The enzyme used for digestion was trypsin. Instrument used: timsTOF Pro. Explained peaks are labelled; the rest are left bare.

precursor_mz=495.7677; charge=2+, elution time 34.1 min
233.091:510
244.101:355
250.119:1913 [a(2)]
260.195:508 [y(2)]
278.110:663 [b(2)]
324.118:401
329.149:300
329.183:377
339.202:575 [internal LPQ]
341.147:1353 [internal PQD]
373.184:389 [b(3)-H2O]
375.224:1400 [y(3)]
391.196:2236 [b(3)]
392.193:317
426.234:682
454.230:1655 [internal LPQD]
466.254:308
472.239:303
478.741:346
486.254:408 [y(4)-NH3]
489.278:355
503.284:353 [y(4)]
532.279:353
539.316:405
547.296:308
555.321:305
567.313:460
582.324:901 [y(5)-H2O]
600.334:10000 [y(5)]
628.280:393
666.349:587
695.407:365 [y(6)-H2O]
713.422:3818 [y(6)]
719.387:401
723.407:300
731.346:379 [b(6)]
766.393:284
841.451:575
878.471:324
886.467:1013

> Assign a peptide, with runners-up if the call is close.
NYLPQDLK
Conf.: high, 99%
Lower-ranked matches: none close

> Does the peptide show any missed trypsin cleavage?
None.

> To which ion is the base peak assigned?
The peak at m/z 600.334 is y(5): the last 5 residues (PQDLK), charge 1+.

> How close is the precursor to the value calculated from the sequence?
From the calculated m/z, 495.7664, an error of +2.7 ppm follows.

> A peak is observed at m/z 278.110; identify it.
The ion b(2) accounts for m/z 278.110: the first 2 residues (NY), charge 1+.